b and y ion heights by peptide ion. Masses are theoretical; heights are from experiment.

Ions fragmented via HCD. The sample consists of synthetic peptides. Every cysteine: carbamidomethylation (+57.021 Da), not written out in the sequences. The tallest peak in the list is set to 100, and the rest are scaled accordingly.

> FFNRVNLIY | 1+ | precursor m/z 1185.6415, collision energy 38
295.144: 89 b2
409.187: 32 b3
565.288: 100 b4
664.357: 10 b5
777.462: 17 y6
778.399: 38 b6
891.484: 41 b7
1004.568: 21 b8

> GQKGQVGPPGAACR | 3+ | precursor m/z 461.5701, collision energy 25
175.119: 1 y1
186.087: 4 b2
250.135: 1 b5^2+
299.669: 1 b6^2+
314.182: 8 b3
316.153: 10 y6^2+
328.180: 6 b7^2+
335.150: 1 y2
364.679: 57 y7^2+
371.204: 2 b4
376.706: 4 b8^2+
393.190: 7 y8^2+
406.187: 3 y3
442.724: 1 y9^2+
477.224: 3 y4
499.262: 5 b5
534.245: 13 y5
598.331: 8 b6
599.311: 8 y12^2+
631.298: 100 y6
655.352: 38 b7
728.351: 12 y7
752.405: 1 b8
785.372: 5 y8
884.441: 1 y9

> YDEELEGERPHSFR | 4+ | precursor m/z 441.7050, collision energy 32
175.119: 12 y1
267.149: 1 y6^3+
273.643: 1 y4^2+
279.098: 14 b2
329.170: 3 y8^3+
400.220: 13 y6^2+
408.140: 7 b3
409.219: 7 y3
409.879: 2 y10^3+
464.741: 5 y7^2+
493.252: 100 y8^2+
534.250: 1 y13^3+
537.183: 5 b4
546.278: 2 y4
557.773: 84 y9^2+
614.315: 61 y10^2+
643.331: 15 y5
650.267: 1 b5
678.836: 42 y11^2+
743.358: 2 y12^2+

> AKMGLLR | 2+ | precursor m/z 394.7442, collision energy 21
175.119: 3 y1
200.139: 28 b2
288.203: 2 y2
295.178: 1 y5^2+
331.180: 6 b3
359.226: 19 y6^2+
388.201: 1 b4
401.287: 1 y3
458.309: 27 y4
501.285: 1 b5
589.349: 100 y5
614.369: 1 b6
717.444: 1 y6

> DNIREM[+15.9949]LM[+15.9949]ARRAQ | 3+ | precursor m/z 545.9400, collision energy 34
147.076: 100 y1
218.114: 7 y2
230.077: 85 b2
301.180: 37 y5^2+
374.215: 18 y3
374.698: 8 y6^2+
388.174: 13 b6^2+
431.240: 28 y7^2+
499.262: 28 b4
504.758: 11 y8^2+
569.279: 21 y9^2+
628.305: 36 b5
775.340: 19 b6

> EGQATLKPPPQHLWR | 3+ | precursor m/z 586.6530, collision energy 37
175.119: 19 y1
187.071: 3 b2
306.174: 10 y4^2+
315.130: 11 b3
361.198: 13 y2
386.167: 2 b4
418.730: 14 y6^2+
467.256: 71 y7^2+
474.282: 17 y3
515.783: 72 y8^2+
579.830: 10 y9^2+
611.341: 30 y4
739.400: 13 y5
836.453: 50 y6
933.505: 43 y7
1030.558: 100 y8
1158.653: 3 y9

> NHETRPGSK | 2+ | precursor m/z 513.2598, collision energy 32
147.113: 14 y1
234.145: 2 y2
252.109: 62 b2
381.152: 14 b3
388.219: 13 y4
440.207: 5 b8^2+
456.238: 64 y8^2+
544.320: 7 y5
638.300: 6 b5
645.368: 46 y6
774.410: 100 y7
911.469: 2 y8

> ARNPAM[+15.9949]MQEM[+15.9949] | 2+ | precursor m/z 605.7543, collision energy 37
166.053: 100 y1
228.146: 19 b2
255.643: 8 b5^2+
295.096: 16 y2
329.160: 22 b6^2+
342.188: 32 b3
394.681: 4 b7^2+
423.154: 5 y3
439.241: 7 b4
510.278: 46 b5
554.195: 3 y4
657.314: 80 b6
788.354: 27 b7
916.413: 25 b8
1045.455: 11 b9